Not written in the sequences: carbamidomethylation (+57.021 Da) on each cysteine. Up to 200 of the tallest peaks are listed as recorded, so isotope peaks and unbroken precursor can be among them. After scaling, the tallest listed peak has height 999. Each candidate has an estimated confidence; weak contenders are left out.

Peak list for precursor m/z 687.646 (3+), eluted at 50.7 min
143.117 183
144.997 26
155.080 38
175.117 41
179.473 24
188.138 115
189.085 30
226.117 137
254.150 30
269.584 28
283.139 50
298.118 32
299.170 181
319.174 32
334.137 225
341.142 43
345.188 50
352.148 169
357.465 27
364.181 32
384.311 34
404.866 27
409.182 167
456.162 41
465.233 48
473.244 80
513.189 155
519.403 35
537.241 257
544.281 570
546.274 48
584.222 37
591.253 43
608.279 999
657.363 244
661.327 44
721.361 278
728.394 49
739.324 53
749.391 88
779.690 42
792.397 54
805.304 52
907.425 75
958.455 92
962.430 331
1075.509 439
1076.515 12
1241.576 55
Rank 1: TSYLYEGPQDDAIAQSM(+15.99)R
Match confidence: almost certain, 99%
Chemical formula: C87H133N23O33S
Calculated monoisotopic mass: 2059.9157 Da
Cleavages seen: 10 of 17
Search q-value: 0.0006
Measured neutral mass: 2059.916 Da
Stretches of unproven order: T1-S2, Y5-D10, S16-M17
Fragment annotation: 608.28 y5, 544.28 y5-CH4SO, 721.36 y6, 537.24 y4, 657.36 y6-CH4SO, 334.14 b3-H2O, 352.15 b3, 409.18 y3, 226.12 int. PQ, 958.46 y9-CH4SO, 473.24 y4-CH4SO, 907.43 y8, 792.40 y7, 739.32 b6-H2O, 283.14 int. GPQ, 345.19 y3-CH4SO, 465.23 b4, 591.25 y5-NH3, 341.14 int. PQD, 175.12 y1, 155.08 int. GP, 364.18 int. SYL, 189.09 b2

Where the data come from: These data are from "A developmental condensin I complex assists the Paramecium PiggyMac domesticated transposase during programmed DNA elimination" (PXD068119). Organism(s): Paramecium tetraurelia. Peptides were generated by digestion with trypsin. The mass spectrometer used for acquisition was timsTOF Pro 2.